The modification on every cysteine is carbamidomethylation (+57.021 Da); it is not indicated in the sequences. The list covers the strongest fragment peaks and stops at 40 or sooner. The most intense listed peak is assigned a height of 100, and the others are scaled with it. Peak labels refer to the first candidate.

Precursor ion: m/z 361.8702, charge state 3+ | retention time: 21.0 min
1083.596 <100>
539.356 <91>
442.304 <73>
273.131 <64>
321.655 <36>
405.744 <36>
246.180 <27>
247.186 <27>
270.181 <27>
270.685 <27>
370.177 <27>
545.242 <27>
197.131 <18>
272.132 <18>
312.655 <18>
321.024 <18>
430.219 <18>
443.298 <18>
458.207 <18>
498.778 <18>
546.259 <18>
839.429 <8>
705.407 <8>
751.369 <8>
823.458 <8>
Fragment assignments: 246.180 y2, 442.304 y4, 539.356 y5, 270.181 y5 2+, 405.744 y7 2+, 498.778 y8 2+, 430.219 b3, 545.242 b4, 273.131 b4 2+, 321.655 b5 2+, 370.177 b6 2+, 1083.596 parent
Proposed peptide: SWRDPPVVK (prob. 0.99)
Monoisotopic mass: 1082.5873 Da | Bond coverage: 7 of 8 | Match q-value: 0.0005 | Order not fixed by the main ion series: V8-K9

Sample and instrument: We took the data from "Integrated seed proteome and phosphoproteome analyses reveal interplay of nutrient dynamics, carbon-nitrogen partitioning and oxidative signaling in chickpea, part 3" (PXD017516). Organism: Cicer arietinum. Cleavage enzyme: trypsin. MS used: TripleTOF 6600.